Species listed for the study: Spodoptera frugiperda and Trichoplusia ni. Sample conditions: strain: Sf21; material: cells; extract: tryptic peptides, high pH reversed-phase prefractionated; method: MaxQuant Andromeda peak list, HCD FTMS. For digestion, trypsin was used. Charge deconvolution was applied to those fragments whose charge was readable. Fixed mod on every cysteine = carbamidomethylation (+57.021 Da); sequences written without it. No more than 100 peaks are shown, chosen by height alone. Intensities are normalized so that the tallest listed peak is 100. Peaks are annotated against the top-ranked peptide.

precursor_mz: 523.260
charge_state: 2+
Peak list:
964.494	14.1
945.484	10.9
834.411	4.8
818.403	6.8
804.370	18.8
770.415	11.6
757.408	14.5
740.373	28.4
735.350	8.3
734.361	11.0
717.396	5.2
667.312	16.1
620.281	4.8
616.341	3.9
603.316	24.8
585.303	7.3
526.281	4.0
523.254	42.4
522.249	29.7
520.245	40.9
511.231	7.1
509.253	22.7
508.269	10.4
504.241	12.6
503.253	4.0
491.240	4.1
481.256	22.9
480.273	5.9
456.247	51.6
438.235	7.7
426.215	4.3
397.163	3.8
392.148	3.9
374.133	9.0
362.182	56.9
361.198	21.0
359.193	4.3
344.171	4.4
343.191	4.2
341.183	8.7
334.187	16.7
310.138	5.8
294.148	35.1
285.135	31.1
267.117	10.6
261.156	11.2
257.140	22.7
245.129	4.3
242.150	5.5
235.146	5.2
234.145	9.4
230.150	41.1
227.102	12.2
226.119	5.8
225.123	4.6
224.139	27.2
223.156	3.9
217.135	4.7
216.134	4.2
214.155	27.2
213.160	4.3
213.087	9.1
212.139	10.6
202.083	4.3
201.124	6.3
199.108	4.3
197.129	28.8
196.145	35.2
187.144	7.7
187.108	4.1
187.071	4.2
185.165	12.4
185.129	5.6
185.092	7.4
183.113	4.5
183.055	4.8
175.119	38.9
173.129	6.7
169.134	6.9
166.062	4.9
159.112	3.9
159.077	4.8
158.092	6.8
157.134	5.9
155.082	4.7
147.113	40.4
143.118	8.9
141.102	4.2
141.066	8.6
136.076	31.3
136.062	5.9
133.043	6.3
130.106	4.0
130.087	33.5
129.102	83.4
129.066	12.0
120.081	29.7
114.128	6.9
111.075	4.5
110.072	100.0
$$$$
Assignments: 110.072 imm(H) | 111.075 imm(H) iso1 | 120.081 imm(F) | 129.102 y1-H2O | 130.087 y1-NH3 | 130.106 y1-H2O iso1 | 147.113 y1 | 214.155 a2 | 224.139 b2-H2O | 225.123 b2-NH3 | 230.150 y2-CH4SO | 242.150 b2 | 294.148 y2 | 359.193 y3-CH4SO | 361.198 b3-H2O | 362.182 b3-NH3 | 456.247 y4-CH4SO | 508.269 b4-H2O | 509.253 b4-NH3 | 511.231 internal-HFPE | 520.245 y4 | 526.281 b4 | 603.316 y5-CH4SO | 667.312 y5 | 734.361 b6-H2O | 735.350 b6-NH3 | 740.373 y6-CH4SO | 804.370 y6
Leading candidate: QLHFPEM[Oxidation]K (confidence 0.99)
PTMs: oxidation on M7 | Share of listed intensity explained: 51% | Bond coverage: 5 of 7 | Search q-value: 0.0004 | Observed mass: 1044.505 Da | Stretches of unproven order: Q1-L2, P5-E6